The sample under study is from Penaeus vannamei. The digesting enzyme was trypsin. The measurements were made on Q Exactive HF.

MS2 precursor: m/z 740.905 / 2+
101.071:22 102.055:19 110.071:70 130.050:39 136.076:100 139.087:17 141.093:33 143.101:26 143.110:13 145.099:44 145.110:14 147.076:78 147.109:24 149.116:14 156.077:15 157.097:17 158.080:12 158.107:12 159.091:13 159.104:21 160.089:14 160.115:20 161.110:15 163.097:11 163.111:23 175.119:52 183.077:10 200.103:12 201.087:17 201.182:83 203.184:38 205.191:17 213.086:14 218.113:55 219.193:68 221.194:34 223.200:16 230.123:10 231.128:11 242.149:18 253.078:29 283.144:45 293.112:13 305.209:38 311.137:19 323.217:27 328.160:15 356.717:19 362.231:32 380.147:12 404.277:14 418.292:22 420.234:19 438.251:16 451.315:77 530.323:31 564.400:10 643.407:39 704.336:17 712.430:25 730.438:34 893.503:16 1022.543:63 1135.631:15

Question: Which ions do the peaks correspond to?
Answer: y1 at 147.076; y2 at 218.113; b1 at 362.231; b3 at 530.323; b4 at 643.407; b5 at 730.438; b6 at 893.503; b7 at 1022.543; b8 at 1135.631; y1-NH3 at 130.050; y2-H2O at 200.103; y2-NH3 at 201.087; y3-H2O at 328.160; b5-H2O at 712.430; internal-SYE at 380.147; imm Q at 101.071; imm E at 102.055; imm Y at 136.076

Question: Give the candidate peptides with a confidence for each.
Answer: (itraq8)-GPALSYELQAQ (99%)

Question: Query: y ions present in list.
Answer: y1 and y2.

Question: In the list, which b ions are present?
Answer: b1, b3, b4, b5, b6, b7 and b8.

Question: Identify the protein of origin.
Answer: Fibril-forming collagen alpha chain-like (C7M84_006818, A0A423TE44), residues 394 to 404; it is shared, with other genes numbering 1.

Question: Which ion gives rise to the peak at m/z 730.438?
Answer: m/z 730.438 is b5: the first 5 residues (GPALS), charge 1+.